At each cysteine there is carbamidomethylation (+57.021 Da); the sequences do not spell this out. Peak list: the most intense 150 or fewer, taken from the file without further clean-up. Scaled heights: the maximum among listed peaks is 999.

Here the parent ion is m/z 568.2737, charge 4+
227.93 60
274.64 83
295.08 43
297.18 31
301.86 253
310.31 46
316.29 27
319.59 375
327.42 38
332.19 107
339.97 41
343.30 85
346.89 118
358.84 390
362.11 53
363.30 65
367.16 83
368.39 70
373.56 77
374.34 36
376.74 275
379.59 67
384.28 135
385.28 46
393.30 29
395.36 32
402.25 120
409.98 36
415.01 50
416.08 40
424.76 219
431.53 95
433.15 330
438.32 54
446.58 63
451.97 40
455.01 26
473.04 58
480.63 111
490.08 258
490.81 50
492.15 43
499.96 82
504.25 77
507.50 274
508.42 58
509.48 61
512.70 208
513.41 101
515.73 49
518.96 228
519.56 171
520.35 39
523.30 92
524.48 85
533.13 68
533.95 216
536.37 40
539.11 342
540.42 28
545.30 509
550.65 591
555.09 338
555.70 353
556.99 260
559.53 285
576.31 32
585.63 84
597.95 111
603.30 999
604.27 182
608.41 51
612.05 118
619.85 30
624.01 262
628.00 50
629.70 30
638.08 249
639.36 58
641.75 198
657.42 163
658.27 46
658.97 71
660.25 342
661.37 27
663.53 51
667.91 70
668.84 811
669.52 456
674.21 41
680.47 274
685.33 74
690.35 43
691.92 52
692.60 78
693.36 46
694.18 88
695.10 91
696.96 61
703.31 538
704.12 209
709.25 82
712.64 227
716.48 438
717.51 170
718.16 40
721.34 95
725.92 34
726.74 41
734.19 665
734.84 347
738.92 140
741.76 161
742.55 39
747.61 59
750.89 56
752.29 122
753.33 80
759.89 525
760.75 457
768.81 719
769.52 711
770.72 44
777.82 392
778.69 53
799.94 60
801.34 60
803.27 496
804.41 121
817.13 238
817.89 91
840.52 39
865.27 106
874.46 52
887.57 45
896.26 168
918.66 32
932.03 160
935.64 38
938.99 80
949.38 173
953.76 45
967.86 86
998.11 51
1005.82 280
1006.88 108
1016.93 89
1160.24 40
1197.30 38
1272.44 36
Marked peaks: y5 at 603.30 | b11 2+ at 668.84 | b13-H2O 2+ at 768.81 | b12 2+ or b6-H2O at 734.19 | y12 2+ at 703.31 | y13 2+ at 759.89 | y14 3+ at 545.30 | y7 at 803.27 | y6 at 716.48 | b13 2+ at 777.82 | y6 2+ at 358.84 | b5 2+ at 319.59 | b9 2+ at 555.09 | b7 2+ at 433.15 | b17 2+ at 1005.82 | b6 2+ at 376.74 | b5 at 638.08 | y14 2+ at 817.13 | y5 13C at 604.27 | b16 2+ at 949.38 | y6 13C at 717.51 | b7-H3PO4 2+ at 384.28 | b6 at 752.29 | y7 13C at 804.41 | b7 at 865.27 | a3 at 367.16 | b12-H3PO4 2+ at 685.33 | b3-H3PO4 at 297.18 | b11-H3PO4 2+ at 619.85
Proposed peptides:
1. ARS[Phospho]NENLDKIDMSLDDIIK, probability 0.99
Error: -0.2 ppm | Bond coverage: 10 of 18 | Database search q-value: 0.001 | From protein: UAP56-interacting factor (Fyttd1, Q91Z49) | Residues: 21-39 | Observed mass: 2269.066 Da | Order not shown by the fragments: A1-E5, D8-K9, I10-D11, I18-K19

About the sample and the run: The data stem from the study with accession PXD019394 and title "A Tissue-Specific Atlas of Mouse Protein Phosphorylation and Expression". The sample analysed here came from Mus musculus. The sample: run type: fraction series; material: testis; extract: phosphopeptides, SCX-IMAC enrichment; fraction: 12. Peptides were generated by digestion with trypsin. Acquisition: CID on LTQ Orbitrap. Fragment m/z values are accurate only to about 0.5.